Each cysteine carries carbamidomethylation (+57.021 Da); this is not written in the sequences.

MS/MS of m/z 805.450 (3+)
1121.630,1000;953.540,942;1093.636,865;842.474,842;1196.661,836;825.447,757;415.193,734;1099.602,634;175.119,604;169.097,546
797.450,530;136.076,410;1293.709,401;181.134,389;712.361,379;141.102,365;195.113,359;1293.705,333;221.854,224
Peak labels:
| m/z | ion |
|---|---|
| 1121.630 | b10 |
| 953.540 | b8 |
| 1093.636 | a10 |
| 1196.661 | y11 |
| 825.447 | b7 |
| 415.193 | b3 |
| 1099.602 | y10 |
| 175.119 | y1 |
| 169.097 | internal PA |
| 797.450 | a7 |
| 136.076 | imm. Y |
| 712.361 | b6 |
| 141.102 | internal PA-CO |
| 195.113 | internal PP |
| 1293.705 | y12 |
Candidates: {"REEPLSLKPAPPPISGPGYRPR": "good"}
Monoisotopic mass: 2413.3230 Da; Intensity explained: 83%; Backbone bonds with an ion: 8 of 21

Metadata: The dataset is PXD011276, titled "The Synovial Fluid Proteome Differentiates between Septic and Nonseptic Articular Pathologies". This one is from Equus caballus. Recorded for this sample: material: synovial fluid; health: osteochondrosis; extract: ProteoMiner low-abundance protein enrichment, on-bead tryptic digest. For digestion, trypsin was used. Mass spectrometer: Q Exactive.